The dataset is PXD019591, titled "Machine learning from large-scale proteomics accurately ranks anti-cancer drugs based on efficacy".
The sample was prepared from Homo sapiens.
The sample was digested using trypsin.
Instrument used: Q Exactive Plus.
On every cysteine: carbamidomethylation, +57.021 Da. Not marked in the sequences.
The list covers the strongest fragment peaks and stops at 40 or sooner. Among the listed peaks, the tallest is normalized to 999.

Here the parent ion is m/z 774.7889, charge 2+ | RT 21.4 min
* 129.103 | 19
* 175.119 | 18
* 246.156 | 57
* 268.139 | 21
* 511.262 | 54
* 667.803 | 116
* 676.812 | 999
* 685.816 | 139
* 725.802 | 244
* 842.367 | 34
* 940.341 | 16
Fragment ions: y1+ at 175.119 | y2+ at 246.156 | b2+ at 268.139 | b4+ at 511.262 | y8-H3PO4+ at 940.341 | parent-H3PO4++ at 725.802
Match: (pyro)-QRKDS(ph)AS(ph)EEEAR
Conf.: probable, 90%
Modifications: cyclisation to pyroglutamate on the N-terminus, phosphorylation on S5 and phosphorylation on S7
Calculated monoisotopic mass: 1547.5654 Da
Precursor error: -1.4 ppm
Protein match: Cell growth-regulating nucleolar protein (LYAR, Q9NX58)
Protein's organism: Homo sapiens
Order taken from the database: Q1-R2, K3-D4, S5-E10